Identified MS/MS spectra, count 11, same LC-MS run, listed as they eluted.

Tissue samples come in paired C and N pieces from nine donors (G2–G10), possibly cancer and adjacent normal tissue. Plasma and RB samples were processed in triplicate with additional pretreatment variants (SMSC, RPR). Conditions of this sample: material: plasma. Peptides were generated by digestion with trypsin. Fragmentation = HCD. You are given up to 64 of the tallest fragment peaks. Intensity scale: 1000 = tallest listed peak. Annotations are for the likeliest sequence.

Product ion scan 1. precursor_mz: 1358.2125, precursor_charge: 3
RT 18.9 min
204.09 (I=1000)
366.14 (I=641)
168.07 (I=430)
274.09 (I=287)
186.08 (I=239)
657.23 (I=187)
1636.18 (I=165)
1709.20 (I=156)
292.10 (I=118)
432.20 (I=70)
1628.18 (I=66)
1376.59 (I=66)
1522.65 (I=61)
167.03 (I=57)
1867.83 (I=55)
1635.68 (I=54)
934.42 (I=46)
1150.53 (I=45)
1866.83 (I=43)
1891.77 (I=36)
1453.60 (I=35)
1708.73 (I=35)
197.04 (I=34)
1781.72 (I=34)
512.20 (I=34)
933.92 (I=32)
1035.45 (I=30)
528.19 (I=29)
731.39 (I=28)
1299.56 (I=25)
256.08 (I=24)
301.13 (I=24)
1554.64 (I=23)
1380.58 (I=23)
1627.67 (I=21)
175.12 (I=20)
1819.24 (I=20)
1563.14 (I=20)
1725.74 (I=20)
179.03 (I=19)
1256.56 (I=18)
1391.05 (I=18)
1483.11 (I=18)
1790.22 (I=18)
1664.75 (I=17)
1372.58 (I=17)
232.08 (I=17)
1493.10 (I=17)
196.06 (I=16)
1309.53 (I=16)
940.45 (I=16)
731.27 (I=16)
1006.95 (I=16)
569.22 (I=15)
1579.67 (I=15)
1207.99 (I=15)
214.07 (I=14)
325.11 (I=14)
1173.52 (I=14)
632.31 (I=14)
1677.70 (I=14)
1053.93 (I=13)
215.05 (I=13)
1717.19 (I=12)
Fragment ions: 175.12 y1+ +R; 432.20 y3+ +PC[+57.0215]; 632.31 y5+ +TV; 731.39 y6+ +V; 301.13 b2+ +HY; 168.07 oxonium HexNAc-2H2O; 186.08 oxonium HexNAc-H2O; 204.09 oxonium HexNAc; 274.09 oxonium NeuAc-H2O; 292.10 oxonium NeuAc; 366.14 oxonium HexHexNAc; 512.20 oxonium HexHexNAcFuc; 528.19 oxonium Hex2HexNAc; 657.23 oxonium HexHexNAcNeuAc; 933.92 Y1++; 1006.95 Y1+Fuc++; 1035.45 Y2++; 1866.83 Y1+; 934.42 Y1++ M+1; 1867.83 Y1+ M+1
Match: HYTNSSQDVTVPC[+57.0215]R plus an N-glycan near 2409 Da; its composition is open [90%]

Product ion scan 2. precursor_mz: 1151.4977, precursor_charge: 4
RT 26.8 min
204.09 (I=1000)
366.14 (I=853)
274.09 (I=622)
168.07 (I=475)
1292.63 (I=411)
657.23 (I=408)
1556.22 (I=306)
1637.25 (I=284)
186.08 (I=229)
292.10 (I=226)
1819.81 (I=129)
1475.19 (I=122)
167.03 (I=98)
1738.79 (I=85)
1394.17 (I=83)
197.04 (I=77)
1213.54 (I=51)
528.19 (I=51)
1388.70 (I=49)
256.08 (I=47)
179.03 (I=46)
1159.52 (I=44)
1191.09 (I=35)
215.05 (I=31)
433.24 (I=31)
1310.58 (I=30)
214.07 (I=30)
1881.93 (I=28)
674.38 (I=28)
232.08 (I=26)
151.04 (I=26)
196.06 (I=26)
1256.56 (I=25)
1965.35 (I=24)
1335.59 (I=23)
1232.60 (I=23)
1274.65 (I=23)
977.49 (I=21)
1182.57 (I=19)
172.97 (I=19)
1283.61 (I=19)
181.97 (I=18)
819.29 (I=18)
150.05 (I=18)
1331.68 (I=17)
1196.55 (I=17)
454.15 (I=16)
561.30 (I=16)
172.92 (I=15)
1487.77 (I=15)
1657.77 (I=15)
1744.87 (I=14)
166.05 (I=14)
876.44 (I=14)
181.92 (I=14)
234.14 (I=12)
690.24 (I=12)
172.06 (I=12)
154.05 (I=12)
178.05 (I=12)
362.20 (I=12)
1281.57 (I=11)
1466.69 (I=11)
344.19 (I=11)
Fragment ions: 234.14 y2+ +SK; 362.20 y3+ +Q; 433.24 y4+ +A; 561.30 y5+ +Q; 674.38 y6+ +L; 876.44 y8+ +SD; 977.49 y9+ +T; 1274.65 y12+ +PSL; 1331.68 y13+ +G; 1388.70 y14+ +G; 1487.77 y15+ +V; 1744.87 y17+ +EQ; 1881.93 y18+ +H; 344.19 y3-H2O+; 168.07 oxonium HexNAc-2H2O; 186.08 oxonium HexNAc-H2O; 204.09 oxonium HexNAc; 274.09 oxonium NeuAc-H2O; 292.10 oxonium NeuAc; 366.14 oxonium HexHexNAc; 528.19 oxonium Hex2HexNAc; 657.23 oxonium HexHexNAcNeuAc; 1191.09 Y0++; 1292.63 Y1++; 1394.17 Y2++; 1475.19 Y3++; 1556.22 Y4++; 1637.25 Y5++
Match: NNATVHEQVGGPSLTSDLQAQSK, glycosylated (about 2222 Da of glycan, composition uncertain) [90%]

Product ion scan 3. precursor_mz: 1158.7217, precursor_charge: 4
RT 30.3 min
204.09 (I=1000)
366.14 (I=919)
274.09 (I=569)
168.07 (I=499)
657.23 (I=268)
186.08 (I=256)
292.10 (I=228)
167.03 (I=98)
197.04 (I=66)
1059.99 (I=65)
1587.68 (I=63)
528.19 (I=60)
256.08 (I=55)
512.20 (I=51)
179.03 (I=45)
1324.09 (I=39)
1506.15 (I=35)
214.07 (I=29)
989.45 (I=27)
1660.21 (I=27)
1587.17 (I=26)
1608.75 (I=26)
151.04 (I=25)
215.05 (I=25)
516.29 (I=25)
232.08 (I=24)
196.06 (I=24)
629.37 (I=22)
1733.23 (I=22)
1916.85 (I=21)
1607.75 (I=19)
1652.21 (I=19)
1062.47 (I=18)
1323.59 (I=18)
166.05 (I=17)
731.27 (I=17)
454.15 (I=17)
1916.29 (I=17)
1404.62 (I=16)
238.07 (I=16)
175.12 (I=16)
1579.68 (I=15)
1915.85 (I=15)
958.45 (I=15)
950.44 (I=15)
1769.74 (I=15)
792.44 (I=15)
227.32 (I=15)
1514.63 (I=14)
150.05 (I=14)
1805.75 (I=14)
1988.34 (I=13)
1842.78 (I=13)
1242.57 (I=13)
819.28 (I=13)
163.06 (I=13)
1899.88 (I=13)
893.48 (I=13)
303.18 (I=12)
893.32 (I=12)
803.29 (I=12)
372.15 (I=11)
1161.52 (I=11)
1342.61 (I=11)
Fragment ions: 175.12 y1+ +R; 303.18 y2+ +Q; 516.29 y4+ +NV; 629.37 y5+ +L; 792.44 y6+ +Y; 893.48 y7+ +T; 372.15 b3+ +QDQ; 168.07 oxonium HexNAc-2H2O; 186.08 oxonium HexNAc-H2O; 204.09 oxonium HexNAc; 274.09 oxonium NeuAc-H2O; 292.10 oxonium NeuAc; 366.14 oxonium HexHexNAc; 512.20 oxonium HexHexNAcFuc; 528.19 oxonium Hex2HexNAc; 657.23 oxonium HexHexNAcNeuAc; 958.45 Y0++; 1059.99 Y1++; 1161.52 Y2++; 1323.59 Y4++; 1404.62 Y5++; 1324.09 Y4++ M+1
Match: QDQC[+57.0215]IYN[+2715.9626]TTYLNVQR [90%]
Theoretical neutral mass: 4630.8520 Da
Precursor error: +1.2 ppm

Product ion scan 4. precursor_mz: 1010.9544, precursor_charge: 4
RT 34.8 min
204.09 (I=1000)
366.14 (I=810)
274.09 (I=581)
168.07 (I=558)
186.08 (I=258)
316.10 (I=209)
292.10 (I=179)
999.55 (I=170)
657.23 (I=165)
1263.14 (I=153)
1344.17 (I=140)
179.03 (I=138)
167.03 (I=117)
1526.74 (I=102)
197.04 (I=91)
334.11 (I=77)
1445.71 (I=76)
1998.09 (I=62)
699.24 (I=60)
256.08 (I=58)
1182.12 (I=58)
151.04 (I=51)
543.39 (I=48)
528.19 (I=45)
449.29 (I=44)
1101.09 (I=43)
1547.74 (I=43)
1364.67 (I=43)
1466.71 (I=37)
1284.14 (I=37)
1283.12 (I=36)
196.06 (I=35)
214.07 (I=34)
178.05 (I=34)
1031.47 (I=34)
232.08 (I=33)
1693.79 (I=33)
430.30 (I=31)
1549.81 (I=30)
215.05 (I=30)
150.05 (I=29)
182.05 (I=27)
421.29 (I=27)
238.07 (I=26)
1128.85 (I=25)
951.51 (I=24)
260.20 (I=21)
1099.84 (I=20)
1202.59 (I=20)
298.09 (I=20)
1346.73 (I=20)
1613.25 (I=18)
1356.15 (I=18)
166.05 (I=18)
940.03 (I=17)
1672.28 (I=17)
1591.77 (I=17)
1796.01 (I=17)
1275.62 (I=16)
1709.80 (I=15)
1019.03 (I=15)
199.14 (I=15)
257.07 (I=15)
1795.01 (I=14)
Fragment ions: 260.20 y2+ +IK; 430.30 y4+ +GL; 543.39 y5+ +I; 1346.73 y12+; 199.14 b2+ +VV; 449.29 b4+ +LH; 421.29 a4+; 168.07 oxonium HexNAc-2H2O; 186.08 oxonium HexNAc-H2O; 204.09 oxonium HexNAc; 274.09 oxonium NeuAc-H2O; 292.10 oxonium NeuAc; 366.14 oxonium HexHexNAc; 528.19 oxonium Hex2HexNAc; 657.23 oxonium HexHexNAcNeuAc; 999.55 Y1++; 1101.09 Y2++; 1182.12 Y3++; 1263.14 Y4++; 1344.17 Y5++; 1795.01 Y0+; 1998.09 Y1+; 1796.01 Y0+ M+1
Match: VVLHPN[+2245.7990]YSQVDIGLIK [90%]
Theoretical neutral mass: 4039.8030 Da
Precursor error: -3.6 ppm

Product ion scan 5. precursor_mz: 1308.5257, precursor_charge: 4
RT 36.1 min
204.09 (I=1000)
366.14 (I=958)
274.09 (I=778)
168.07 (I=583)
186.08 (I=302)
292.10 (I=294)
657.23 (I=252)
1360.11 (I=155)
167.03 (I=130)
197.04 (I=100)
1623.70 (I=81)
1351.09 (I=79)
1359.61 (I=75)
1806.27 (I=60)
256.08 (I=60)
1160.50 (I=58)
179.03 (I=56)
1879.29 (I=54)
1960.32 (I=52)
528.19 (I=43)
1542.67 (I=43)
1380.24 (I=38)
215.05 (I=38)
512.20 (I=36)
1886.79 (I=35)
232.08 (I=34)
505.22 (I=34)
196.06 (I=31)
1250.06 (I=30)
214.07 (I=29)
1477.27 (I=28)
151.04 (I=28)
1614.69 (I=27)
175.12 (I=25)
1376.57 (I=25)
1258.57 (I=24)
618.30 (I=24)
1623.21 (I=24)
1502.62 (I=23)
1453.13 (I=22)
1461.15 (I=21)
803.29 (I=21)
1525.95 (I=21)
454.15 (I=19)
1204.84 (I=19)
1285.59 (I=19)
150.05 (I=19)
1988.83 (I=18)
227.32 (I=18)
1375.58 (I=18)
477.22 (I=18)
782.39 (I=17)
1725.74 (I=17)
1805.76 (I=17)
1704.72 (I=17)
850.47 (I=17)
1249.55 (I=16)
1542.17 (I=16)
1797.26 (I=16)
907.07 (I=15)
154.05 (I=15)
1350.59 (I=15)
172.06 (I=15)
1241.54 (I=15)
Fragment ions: 175.12 y1+ +R; 1160.50 y9+; 1376.57 y11+ +TD; 782.39 b6+; 505.22 b4-NH3+; 618.30 b5-NH3+; 168.07 oxonium HexNAc-2H2O; 186.08 oxonium HexNAc-H2O; 204.09 oxonium HexNAc; 274.09 oxonium NeuAc-H2O; 292.10 oxonium NeuAc; 366.14 oxonium HexHexNAc; 512.20 oxonium HexHexNAcFuc; 528.19 oxonium Hex2HexNAc; 657.23 oxonium HexHexNAcNeuAc; 1359.61 Y1++; 1461.15 Y2++; 1542.17 Y3++; 1623.21 Y4++; 1360.11 Y1++ M+1; 1542.67 Y3++ M+1; 1623.70 Y4++ M+1
Match: QQQHLFGSNVTDC[+57.0215]SGNFC[+57.0215]LFR with an N-glycan of composition HexNAc5Hex6Fuc1NeuAc2 (+2715.963 Da); the site is not settled [90%]

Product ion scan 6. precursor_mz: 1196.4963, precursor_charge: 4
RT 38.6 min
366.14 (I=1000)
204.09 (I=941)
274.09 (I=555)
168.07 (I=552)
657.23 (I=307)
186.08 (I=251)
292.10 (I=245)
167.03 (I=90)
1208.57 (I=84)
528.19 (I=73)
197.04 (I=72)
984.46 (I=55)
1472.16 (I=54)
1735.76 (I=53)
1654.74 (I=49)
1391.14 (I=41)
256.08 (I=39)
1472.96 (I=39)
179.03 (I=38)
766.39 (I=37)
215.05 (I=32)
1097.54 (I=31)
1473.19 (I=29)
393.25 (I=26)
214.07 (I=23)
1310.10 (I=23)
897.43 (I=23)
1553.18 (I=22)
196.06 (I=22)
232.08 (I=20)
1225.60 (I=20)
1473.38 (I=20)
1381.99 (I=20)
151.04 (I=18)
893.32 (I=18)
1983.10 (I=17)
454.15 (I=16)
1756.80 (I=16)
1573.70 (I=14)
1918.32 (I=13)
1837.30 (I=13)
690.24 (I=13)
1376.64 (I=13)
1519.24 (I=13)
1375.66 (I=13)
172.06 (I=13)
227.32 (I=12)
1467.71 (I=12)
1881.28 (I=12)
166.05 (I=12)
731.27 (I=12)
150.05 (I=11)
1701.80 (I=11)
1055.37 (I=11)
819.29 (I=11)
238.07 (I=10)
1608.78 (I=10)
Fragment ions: 393.25 y3+ +FVK; 766.39 y7+; 897.43 y8+ +M; 984.46 y9+ +S; 1097.54 y10+ +L; 1225.60 y11+ +Q; 1208.57 y11-NH3+; 168.07 oxonium HexNAc-2H2O; 186.08 oxonium HexNAc-H2O; 204.09 oxonium HexNAc; 274.09 oxonium NeuAc-H2O; 292.10 oxonium NeuAc; 366.14 oxonium HexHexNAc; 528.19 oxonium Hex2HexNAc; 657.23 oxonium HexHexNAcNeuAc; 1310.10 Y2++; 1391.14 Y3++; 1472.16 Y4++; 1553.18 Y5++
Match: TLN[+2569.9046]QSSDELQLSMGNAMFVK [90%]
Theoretical neutral mass: 4781.9550 Da
Precursor error: +0.2 ppm

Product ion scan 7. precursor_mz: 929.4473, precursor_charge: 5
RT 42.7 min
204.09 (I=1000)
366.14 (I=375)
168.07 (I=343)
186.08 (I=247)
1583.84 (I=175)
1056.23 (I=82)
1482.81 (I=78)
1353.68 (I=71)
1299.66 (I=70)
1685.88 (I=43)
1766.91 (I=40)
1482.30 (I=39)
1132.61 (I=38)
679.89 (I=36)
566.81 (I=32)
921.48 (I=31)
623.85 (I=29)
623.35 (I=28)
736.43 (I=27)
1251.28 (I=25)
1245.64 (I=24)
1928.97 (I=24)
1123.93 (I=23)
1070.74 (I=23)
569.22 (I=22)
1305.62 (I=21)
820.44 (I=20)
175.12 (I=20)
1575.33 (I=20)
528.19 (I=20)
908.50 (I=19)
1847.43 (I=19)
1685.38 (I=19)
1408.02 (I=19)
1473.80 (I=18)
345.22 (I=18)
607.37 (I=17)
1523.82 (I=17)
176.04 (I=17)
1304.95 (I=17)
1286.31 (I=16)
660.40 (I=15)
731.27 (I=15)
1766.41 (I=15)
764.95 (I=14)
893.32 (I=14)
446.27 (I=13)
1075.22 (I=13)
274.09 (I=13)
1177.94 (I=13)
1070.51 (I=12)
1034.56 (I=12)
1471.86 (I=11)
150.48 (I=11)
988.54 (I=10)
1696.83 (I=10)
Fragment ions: 175.12 y1+ +R; 345.22 y3+ +GL; 446.27 y4+ +T; 660.40 y6+ +TL; 820.44 y7+ +C[+57.0215]; 921.48 y8+ +T; 1034.56 y9+ +L; 607.37 b5+; 1132.61 b10+; 566.81 b10++; 623.35 b11++ +L; 679.89 b12++ +L; 1471.86 b13+ +L; 736.43 b13++; 764.95 b14++ +G; 908.50 b17++ +SEA; 168.07 oxonium HexNAc-2H2O; 186.08 oxonium HexNAc-H2O; 204.09 oxonium HexNAc; 274.09 oxonium NeuAc-H2O; 366.14 oxonium HexHexNAc; 528.19 oxonium Hex2HexNAc; 988.54 Y0+++; 1056.23 Y1+++; 1123.93 Y2+++; 1177.94 Y3+++; 1482.30 Y0++; 1583.84 Y1++; 1685.38 Y2++; 1766.41 Y3++; 1847.43 Y4++; 623.85 b11++ M+1; 1482.81 Y0++ M+1; 1685.88 Y2++ M+1; 1766.91 Y3++ M+1
Match: LSLHRPALEDLLLGSEANLTC[+57.0215]TLTGLR carrying about 1679 Da of N-glycan of unsettled composition, taking the precursor as the M+1 isotope peak [90%]

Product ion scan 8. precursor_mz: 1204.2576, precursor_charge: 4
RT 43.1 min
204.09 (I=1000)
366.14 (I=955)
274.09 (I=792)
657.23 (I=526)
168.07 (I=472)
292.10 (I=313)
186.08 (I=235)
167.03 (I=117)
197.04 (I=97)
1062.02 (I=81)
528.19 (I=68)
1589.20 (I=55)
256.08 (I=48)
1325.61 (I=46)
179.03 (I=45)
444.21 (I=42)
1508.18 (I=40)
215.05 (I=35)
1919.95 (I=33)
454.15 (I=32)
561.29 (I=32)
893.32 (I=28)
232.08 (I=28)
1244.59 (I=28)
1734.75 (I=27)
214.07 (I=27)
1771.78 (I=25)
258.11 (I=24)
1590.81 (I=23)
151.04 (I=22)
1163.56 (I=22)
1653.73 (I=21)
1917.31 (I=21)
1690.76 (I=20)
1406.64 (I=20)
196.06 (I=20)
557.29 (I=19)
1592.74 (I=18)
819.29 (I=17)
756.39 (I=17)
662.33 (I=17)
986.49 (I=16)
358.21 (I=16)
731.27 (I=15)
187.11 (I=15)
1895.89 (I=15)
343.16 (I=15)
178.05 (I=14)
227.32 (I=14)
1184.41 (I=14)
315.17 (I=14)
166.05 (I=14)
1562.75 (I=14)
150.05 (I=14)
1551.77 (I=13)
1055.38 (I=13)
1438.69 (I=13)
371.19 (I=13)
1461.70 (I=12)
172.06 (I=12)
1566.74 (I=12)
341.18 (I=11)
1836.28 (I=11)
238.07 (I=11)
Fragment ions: 358.21 y3+ +PNK; 187.11 b2+ +SV; 315.17 b3+ +Q; 444.21 b4+ +E; 557.29 b5+ +I; 756.39 b7+ +QA; 1461.70 b12+; 1562.75 b13+ +T; 341.18 y3-NH3+; 986.49 b9-H2O+; 168.07 oxonium HexNAc-2H2O; 186.08 oxonium HexNAc-H2O; 204.09 oxonium HexNAc; 274.09 oxonium NeuAc-H2O; 292.10 oxonium NeuAc; 366.14 oxonium HexHexNAc; 528.19 oxonium Hex2HexNAc; 657.23 oxonium HexHexNAcNeuAc; 1062.02 Y1++; 1163.56 Y2++; 1244.59 Y3++; 1325.61 Y4++; 1406.64 Y5++; 1919.95 Y0+; 258.11 int QE; 371.19 int QEI
Match: SVQEIQATFFYFTPNK, glycosylated (about 2894 Da of glycan, composition uncertain) [90%]

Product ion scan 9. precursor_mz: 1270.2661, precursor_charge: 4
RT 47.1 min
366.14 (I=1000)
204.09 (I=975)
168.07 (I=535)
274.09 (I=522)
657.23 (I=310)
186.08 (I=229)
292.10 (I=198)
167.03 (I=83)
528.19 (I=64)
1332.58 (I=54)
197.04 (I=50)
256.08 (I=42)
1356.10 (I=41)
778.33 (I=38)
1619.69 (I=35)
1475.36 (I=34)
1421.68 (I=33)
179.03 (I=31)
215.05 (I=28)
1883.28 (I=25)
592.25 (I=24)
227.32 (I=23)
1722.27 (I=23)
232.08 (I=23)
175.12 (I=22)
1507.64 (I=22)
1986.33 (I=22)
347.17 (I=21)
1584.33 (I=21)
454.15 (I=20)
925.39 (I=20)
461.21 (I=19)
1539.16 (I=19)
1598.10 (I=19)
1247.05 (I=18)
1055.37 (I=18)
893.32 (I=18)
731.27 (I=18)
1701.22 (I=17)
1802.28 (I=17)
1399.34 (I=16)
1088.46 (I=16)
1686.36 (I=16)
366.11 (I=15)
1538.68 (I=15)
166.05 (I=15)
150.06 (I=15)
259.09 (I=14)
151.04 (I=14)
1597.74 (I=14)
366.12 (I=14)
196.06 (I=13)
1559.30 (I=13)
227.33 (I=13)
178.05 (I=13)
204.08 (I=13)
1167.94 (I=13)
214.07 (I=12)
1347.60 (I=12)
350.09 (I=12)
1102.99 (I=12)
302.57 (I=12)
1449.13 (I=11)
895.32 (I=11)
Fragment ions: 175.12 y1+ +R; 347.17 y3+ +GD; 461.21 y4+ +N; 592.25 y5+ +M; 778.33 y6+ +W; 925.39 y7+ +F; 1088.46 y8+ +Y; 1332.58 y10+ +PF; 168.07 oxonium HexNAc-2H2O; 186.08 oxonium HexNAc-H2O; 204.09 oxonium HexNAc; 274.09 oxonium NeuAc-H2O; 292.10 oxonium NeuAc; 366.14 oxonium HexHexNAc; 528.19 oxonium Hex2HexNAc; 657.23 oxonium HexHexNAcNeuAc; 1356.10 Y1++; 1538.68 Y3++; 1619.69 Y4++; 259.09 int EE
Match: QLEEFLN[+2569.9046]QSSPFYFWMNGDR [90%]
Theoretical neutral mass: 5077.0262 Da
Precursor error: +1.8 ppm

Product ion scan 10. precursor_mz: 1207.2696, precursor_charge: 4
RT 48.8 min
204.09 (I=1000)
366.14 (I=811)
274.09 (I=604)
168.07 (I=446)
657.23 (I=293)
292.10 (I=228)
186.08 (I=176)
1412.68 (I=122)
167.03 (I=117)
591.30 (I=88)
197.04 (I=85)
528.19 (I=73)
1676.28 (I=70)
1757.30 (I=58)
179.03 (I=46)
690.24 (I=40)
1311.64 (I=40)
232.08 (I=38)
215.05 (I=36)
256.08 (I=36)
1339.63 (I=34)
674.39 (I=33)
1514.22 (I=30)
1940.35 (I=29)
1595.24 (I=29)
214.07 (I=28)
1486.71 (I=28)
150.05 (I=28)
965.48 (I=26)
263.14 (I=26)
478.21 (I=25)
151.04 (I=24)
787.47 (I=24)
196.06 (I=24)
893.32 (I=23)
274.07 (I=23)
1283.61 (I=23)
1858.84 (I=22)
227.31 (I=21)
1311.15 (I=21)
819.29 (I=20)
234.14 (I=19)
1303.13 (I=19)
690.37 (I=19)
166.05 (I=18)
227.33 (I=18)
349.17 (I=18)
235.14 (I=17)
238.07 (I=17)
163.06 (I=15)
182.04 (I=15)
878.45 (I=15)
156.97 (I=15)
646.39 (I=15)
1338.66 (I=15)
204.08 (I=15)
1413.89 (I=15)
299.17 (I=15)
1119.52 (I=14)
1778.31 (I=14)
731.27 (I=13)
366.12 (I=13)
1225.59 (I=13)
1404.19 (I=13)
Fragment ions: 234.14 y2+ +SK; 349.17 y3+ +D; 478.21 y4+ +E; 591.30 y5+ +L; 690.37 y6+ +V; 965.48 y9+ +SST; 1283.61 y12+ +FGN; 263.14 b2+ +VY; 674.39 b6+; 787.47 b7+ +I; 1225.59 b10+ +DC[+57.0215]Y; 1338.66 b11+ +L; 1119.52 y11-NH3+; 235.14 a2+; 646.39 a6+; 168.07 oxonium HexNAc-2H2O; 186.08 oxonium HexNAc-H2O; 204.09 oxonium HexNAc; 274.09 oxonium NeuAc-H2O; 292.10 oxonium NeuAc; 366.14 oxonium HexHexNAc; 528.19 oxonium Hex2HexNAc; 657.23 oxonium HexHexNAcNeuAc; 1311.15 Y0++; 1412.68 Y1++; 1514.22 Y2++; 1595.24 Y3++; 1676.28 Y4++; 1757.30 Y5++; 299.17 int LQG; 1311.64 Y0++ M+1
Match: VYLQGLIDC[+57.0215]YLFGN[+2204.7724]SSTVLEDSK [90%]
Theoretical neutral mass: 4825.0455 Da
Precursor error: +0.8 ppm

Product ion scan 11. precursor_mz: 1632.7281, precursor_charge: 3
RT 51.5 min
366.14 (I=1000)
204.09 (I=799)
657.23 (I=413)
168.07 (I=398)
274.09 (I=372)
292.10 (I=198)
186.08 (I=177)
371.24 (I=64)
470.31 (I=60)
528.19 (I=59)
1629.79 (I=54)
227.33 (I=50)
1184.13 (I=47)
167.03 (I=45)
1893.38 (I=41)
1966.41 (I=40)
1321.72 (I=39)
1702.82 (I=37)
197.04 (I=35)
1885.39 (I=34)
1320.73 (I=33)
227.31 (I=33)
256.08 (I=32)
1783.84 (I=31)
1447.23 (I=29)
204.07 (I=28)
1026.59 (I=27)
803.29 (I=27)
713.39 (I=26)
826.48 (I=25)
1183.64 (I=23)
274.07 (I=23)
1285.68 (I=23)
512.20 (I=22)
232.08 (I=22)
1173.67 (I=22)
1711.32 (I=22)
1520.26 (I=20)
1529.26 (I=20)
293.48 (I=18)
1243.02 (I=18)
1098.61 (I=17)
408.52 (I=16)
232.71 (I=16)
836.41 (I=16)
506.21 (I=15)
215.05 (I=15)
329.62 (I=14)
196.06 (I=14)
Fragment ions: 371.24 y3+ +PVR; 470.31 y4+ +V; 713.39 y6+ +QD; 826.48 y7+ +L; 1026.59 y9+ +TV; 1173.67 y10+ +F; 1320.73 y11+ +F; 168.07 oxonium HexNAc-2H2O; 186.08 oxonium HexNAc-H2O; 204.09 oxonium HexNAc; 274.09 oxonium NeuAc-H2O; 292.10 oxonium NeuAc; 366.14 oxonium HexHexNAc; 512.20 oxonium HexHexNAcFuc; 528.19 oxonium Hex2HexNAc; 657.23 oxonium HexHexNAcNeuAc; 1183.64 Y1++; 1447.23 Y4++; 1184.13 Y1++ M+1; 1321.72 y11+ M+1
Match: VSNQTLSLFFTVLQDVPVR, glycosylated (about 2733 Da of glycan, composition uncertain) [90%]